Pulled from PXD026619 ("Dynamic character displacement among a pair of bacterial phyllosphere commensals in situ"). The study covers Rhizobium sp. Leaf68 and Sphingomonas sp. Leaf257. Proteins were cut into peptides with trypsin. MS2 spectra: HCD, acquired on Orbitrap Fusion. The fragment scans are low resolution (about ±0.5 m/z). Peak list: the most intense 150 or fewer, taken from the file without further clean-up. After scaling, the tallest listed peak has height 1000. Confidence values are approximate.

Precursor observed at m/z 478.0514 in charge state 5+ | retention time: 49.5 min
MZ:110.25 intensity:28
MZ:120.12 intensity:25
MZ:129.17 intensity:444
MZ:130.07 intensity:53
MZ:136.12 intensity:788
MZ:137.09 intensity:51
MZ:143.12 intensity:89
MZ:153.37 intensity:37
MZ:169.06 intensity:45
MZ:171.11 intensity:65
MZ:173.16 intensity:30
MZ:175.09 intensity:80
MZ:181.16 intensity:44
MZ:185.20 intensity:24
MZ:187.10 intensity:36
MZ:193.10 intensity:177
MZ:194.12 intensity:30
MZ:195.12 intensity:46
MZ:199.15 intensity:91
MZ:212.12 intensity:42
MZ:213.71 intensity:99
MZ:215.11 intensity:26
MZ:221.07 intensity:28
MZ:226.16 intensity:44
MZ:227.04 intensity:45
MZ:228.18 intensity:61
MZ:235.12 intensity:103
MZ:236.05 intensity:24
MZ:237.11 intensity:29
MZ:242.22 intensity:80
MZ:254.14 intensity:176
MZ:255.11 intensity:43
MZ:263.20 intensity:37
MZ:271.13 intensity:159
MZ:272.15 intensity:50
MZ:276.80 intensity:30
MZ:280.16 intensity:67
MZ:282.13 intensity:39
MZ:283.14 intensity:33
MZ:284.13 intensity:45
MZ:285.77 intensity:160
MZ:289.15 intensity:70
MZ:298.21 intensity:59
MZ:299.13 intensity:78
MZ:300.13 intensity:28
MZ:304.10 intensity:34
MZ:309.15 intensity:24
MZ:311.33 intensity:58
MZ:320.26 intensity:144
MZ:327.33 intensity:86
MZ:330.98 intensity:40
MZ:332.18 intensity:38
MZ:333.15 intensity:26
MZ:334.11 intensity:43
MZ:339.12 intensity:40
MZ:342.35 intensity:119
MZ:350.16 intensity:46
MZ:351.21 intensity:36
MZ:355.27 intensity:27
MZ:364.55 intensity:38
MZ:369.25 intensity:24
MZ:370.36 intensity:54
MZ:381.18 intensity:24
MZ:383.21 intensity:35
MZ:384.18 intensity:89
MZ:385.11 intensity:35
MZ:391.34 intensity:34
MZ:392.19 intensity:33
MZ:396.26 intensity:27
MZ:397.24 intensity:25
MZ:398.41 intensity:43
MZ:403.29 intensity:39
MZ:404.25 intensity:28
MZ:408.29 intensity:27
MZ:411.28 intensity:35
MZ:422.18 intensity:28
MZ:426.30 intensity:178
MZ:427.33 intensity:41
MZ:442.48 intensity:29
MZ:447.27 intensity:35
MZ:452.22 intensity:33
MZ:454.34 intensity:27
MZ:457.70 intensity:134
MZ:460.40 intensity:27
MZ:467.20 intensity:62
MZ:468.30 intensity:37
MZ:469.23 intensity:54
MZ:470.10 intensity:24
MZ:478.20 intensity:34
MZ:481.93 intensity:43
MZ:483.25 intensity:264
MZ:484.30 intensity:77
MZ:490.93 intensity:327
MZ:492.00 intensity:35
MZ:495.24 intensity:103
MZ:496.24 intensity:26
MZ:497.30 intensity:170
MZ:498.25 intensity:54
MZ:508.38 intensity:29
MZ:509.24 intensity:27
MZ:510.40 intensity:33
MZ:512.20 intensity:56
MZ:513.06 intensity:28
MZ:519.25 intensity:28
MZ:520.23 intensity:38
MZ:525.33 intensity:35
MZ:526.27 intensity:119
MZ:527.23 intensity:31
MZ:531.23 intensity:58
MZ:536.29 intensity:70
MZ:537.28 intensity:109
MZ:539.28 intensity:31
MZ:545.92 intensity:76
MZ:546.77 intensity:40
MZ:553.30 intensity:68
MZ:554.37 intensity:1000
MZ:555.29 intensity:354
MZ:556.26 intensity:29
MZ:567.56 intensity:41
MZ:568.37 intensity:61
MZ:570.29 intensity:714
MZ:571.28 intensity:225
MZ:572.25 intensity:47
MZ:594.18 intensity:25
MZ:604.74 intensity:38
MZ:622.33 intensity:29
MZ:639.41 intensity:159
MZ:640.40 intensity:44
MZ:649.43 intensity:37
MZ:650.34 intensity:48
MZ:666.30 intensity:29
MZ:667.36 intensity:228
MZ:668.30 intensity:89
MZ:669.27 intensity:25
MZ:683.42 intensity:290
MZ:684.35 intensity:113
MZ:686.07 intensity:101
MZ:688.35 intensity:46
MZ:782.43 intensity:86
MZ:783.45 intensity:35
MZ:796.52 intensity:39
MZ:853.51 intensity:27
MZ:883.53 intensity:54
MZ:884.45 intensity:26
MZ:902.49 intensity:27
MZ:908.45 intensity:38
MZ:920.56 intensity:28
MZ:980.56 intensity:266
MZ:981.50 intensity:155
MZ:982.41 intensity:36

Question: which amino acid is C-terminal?
Arginine (R).

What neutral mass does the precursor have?
2385.221 Da, which is the difference m/z − 1.00728 multiplied by 5.

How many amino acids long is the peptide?
Peptide length = 21 residues.

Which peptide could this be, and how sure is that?
NRPEGLEGYYVKPTVLSGHNR
Confidence: very strong
Other possibilities: none close

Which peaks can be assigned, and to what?
289.15 (y2), 426.30 (y3), 213.71 (y3 2+), 483.25 (y4), 242.22 (y4 2+), 570.29 (y5), 285.77 (y5 2+), 683.42 (y6), 342.35 (y6 2+), 782.43 (y7), 883.53 (y8), 980.56 (y9), 490.93 (y9 2+), 686.07 (y12 2+), 457.70 (y12 3+), 271.13 (b2), 497.30 (b4), 554.37 (b5), 667.36 (b6), 853.51 (b8), 254.14 (b2-NH3), 537.28 (b5-NH3), 526.27 (a5), 639.41 (a6), 136.12 (Y immonium), 484.30 (y4 13C), 498.25 (b4 13C), 555.29 (b5 13C), 571.28 (y5 13C), 668.30 (b6 13C), 684.35 (y6 13C), 783.45 (y7 13C), 884.45 (y8 13C), 981.50 (y9 13C)